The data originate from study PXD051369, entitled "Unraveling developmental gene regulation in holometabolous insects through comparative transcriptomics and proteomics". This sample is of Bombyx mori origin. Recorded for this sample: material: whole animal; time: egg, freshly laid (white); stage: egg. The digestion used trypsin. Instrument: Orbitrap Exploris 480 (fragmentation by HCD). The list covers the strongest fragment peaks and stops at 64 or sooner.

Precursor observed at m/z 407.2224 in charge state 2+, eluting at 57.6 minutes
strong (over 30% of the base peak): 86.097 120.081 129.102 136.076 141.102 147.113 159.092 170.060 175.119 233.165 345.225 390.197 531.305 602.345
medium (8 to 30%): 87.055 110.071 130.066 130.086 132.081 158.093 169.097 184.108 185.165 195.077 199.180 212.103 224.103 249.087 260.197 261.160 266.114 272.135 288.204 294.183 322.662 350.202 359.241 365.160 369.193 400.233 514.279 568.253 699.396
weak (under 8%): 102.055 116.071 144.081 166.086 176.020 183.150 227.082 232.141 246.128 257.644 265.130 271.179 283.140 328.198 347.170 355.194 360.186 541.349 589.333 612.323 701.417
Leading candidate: NPAWGLR
Match probability: 0.99
Modified residues: none
Molecular formula: C37H56N12O9
Calculated mass: 812.4293 Da
Error: +1.1 ppm
Share of listed intensity explained: 49%
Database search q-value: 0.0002
From protein: Methyltransferase-like 26 (A0A8R1WMK5)
Residues: 186-192
Taxon: Bombyx mori
Residues the ladder does not order: none
Fragment annotation:
m/z 175.119: y1
m/z 288.204: y2
m/z 345.225: y3
m/z 531.305: y4
m/z 602.345: y5
m/z 699.396: y6
m/z 350.202: y6++
m/z 212.103: b2
m/z 283.140: b3
m/z 158.093: y1-NH3
m/z 271.179: y2-NH3
m/z 328.198: y3-NH3
m/z 514.279: y4-NH3
m/z 257.644: y4-NH3++
m/z 195.077: b2-NH3
m/z 265.130: b3-H2O
m/z 266.114: b3-NH3
m/z 87.055: a1
m/z 184.108: a2
m/z 141.102: int. PA-CO
m/z 169.097: int. PA
m/z 86.097: Imm-L/I
m/z 159.092: Imm-W